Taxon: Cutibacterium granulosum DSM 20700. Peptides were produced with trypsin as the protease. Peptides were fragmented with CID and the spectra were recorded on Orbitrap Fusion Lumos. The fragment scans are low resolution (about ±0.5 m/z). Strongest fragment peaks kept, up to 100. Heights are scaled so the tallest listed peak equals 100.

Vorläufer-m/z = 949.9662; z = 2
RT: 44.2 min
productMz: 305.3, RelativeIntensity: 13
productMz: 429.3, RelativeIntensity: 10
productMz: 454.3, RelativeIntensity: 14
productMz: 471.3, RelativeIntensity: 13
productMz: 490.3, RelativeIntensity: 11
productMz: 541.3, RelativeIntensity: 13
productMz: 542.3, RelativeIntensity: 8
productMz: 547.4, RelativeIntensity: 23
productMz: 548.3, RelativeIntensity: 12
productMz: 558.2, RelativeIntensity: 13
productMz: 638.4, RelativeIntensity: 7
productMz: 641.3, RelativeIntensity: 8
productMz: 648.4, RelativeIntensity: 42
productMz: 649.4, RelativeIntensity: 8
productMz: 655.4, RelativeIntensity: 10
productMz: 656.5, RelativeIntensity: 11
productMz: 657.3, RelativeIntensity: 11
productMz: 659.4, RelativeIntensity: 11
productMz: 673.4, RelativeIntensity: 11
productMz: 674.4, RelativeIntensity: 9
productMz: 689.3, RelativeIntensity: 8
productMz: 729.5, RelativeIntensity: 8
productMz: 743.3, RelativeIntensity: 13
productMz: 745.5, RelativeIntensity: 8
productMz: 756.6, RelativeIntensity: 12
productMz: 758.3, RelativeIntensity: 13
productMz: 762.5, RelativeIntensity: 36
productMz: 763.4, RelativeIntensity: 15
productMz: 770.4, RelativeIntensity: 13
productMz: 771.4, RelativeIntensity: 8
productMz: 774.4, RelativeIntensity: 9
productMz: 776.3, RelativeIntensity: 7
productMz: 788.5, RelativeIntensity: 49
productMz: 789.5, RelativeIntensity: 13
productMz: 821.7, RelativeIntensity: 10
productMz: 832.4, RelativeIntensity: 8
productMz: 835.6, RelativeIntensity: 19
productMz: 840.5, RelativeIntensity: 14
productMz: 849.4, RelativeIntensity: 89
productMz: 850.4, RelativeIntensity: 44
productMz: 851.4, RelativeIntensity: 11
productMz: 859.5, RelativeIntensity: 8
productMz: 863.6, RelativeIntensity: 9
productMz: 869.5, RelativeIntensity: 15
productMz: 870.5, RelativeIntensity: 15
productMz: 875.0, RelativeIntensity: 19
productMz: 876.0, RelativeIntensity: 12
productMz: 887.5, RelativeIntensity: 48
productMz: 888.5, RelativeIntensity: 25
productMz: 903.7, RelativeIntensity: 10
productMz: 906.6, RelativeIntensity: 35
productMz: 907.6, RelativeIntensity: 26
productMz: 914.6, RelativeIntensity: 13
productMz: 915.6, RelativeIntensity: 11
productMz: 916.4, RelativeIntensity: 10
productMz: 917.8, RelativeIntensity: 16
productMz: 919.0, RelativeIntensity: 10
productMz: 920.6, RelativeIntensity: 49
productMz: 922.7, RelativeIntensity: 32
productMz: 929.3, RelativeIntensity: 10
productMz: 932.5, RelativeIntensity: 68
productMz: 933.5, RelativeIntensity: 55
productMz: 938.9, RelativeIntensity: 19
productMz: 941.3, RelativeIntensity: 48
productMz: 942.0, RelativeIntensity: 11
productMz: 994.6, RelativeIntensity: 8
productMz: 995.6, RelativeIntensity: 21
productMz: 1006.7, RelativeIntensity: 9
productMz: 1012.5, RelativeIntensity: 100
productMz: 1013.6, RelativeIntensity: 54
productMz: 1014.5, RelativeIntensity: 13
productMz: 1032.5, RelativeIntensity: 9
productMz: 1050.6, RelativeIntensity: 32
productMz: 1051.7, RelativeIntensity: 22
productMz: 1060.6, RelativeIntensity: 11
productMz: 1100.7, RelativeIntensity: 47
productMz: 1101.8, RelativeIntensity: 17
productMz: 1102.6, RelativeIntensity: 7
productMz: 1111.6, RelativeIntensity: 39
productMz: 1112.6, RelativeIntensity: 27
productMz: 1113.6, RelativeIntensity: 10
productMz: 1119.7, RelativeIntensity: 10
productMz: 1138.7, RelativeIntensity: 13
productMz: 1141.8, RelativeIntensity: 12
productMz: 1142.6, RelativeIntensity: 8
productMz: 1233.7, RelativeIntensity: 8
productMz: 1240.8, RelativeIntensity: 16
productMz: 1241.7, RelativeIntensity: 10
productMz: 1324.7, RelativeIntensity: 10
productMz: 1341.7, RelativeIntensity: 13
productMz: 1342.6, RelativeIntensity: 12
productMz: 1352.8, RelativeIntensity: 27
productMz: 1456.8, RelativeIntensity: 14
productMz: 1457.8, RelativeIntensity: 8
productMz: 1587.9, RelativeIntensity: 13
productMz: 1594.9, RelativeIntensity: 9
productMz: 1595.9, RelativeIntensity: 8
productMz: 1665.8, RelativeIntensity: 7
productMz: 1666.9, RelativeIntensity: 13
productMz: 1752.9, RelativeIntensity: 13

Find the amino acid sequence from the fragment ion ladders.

Precursor: m/z 949.9662; charge: 2+; neutral mass: 1897.918 Da.

Beginning at water plus a proton (19.018), read the y ions from the C-terminus:
y 305.3: +286.3 = an unassigned stretch
y 490.3: +185.0 = possibly A + N, or G + K/Q (order not shown)
y 547.4: +57.1 = G
y 648.4: +101.0 = T
y 762.5: +114.1 = N
y 849.4: +86.9 = S
y 1012.5: +163.1 = Y
y 1111.6: +99.1 = V
y 1240.8: +129.2 = E
y 1341.7: +100.9 = T
y 1456.8: +115.1 = D
y 1587.9: +131.1 = M
Beyond the last y ion, up to the whole peptide (MH+): 311.0 = an unassigned stretch

Start at 1.007 (a proton) and follow the b series from the N-terminus:
b 558.2: +557.2 = an unassigned stretch
b 659.4: +101.2 = T
b 788.5: +129.1 = E
b 887.5: +99.0 = V
b 1050.6: +163.1 = Y
b 1352.8: +302.2 = an unassigned stretch
b 1594.9: +242.1 = possibly E + L/I, or K/Q + N (order not shown)
b 1665.8: +70.9 = A
b 1752.9: +87.1 = S
From the final b ion to the whole peptide (MH+ minus water): 128.0 = K/Q

These singly charged ions give only part of the sequence: <gap 311.0>MDTEVYSNTG<gap 185.0>AS(K/Q).

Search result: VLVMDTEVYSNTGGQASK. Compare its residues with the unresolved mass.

Gap 311.0 -> VLV (311.221)
Gap 185.0 -> GQ (185.080)
Calculated mass 1897.909 Da; observed 1897.918 Da.

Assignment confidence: 99%
Identified fragments: 305.3 [y3], 490.3 [y5], 547.4 [y6], 558.2 [b5], 641.3 [b6-H2O], 648.4 [y7], 649.4 [y7 13C], 659.4 [b6], 762.5 [y8], 763.4 [y8 13C], 770.4 [b7-H2O], 788.5 [b7], 789.5 [b7 13C], 832.4 [y9-NH3], 849.4 [y9], 850.4 [y9 13C], 859.5 [a8], 869.5 [b8-H2O], 887.5 [b8], 888.5 [b8 13C], 941.3 [precursor-H2O 2+], 994.6 [y10-H2O], 995.6 [y10-NH3], 1012.5 [y10], 1013.6 [y10 13C], 1032.5 [b9-H2O], 1050.6 [b9], 1051.7 [b9 13C], 1111.6 [y11], 1112.6 [y11 13C], 1119.7 [b10-H2O], 1233.7 [b11-H2O], 1240.8 [y12], 1241.7 [y12 13C], 1324.7 [y13-NH3 or a12], 1341.7 [y13], 1342.6 [y13 13C], 1352.8 [b12], 1456.8 [y14], 1457.8 [y14 13C], 1587.9 [y15], 1594.9 [b15], 1595.9 [b15 13C], 1665.8 [b16], 1752.9 [b17]